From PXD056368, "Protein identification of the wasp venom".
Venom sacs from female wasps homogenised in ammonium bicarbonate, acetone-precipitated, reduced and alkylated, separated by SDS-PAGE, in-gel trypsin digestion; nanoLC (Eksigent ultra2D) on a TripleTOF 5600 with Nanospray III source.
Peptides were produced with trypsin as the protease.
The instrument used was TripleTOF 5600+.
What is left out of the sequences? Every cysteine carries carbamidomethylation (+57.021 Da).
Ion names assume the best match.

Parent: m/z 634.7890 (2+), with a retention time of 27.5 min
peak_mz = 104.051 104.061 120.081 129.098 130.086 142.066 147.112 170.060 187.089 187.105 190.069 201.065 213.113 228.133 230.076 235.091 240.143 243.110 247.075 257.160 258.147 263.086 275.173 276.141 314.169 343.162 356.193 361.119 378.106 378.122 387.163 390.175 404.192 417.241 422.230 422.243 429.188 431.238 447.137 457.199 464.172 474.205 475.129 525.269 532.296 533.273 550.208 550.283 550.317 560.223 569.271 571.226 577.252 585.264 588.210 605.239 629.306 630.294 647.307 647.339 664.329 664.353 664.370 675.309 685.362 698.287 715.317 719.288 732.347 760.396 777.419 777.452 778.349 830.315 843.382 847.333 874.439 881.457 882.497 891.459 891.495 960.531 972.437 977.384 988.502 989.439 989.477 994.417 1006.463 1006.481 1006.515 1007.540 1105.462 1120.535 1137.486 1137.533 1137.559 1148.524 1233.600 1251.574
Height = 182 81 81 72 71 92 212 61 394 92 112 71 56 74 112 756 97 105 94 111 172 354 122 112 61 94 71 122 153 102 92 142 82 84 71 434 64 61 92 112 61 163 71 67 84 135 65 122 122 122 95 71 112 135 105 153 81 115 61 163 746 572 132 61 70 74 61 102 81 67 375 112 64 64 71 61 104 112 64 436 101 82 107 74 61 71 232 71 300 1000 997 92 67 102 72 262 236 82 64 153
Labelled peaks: 104.051 immonium M; 120.081 immonium F; 130.086 y1-NH3; 147.112 y1; 228.133 internal NL; 230.076 internal DN; 235.091 a2; 243.110 internal NQ; 247.075 internal MD; 257.160 y2-H2O; 258.147 y2-NH3; 263.086 b2; 275.173 y2; 343.162 internal DNL; 356.193 internal LNQ; 361.119 internal MDN; 378.122 b3; 390.175 internal NQF; 404.192 internal QFQ; 422.243 y3; 457.199 internal DNLN; 475.129 b4-NH3; 533.273 y4-NH3; 569.271 y9++; 588.210 b5-NH3; 605.239 b5; 647.307 y5-NH3; 664.329 y5; 719.288 b6; 760.396 y6-NH3; 777.419 y6; 830.315 b7-NH3; 847.333 b7; 874.439 y7-NH3; 891.459 y7; 977.384 b8-NH3; 988.502 y8-H2O; 989.477 y8-NH3; 994.417 b8; 1006.481 y8; 1105.462 b9-NH3; 1137.533 y9
Peptide call: MMDNLNQFQK
Confidence: 99%
PTMs: none
Elemental formula: C53H85N15O17S2
Calculated mass: 1267.5689 Da
Mass error: -4.3 ppm
Intensity explained: 52%
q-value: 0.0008
Precursor neutral mass: 1267.563 Da
Stretches of unproven order: none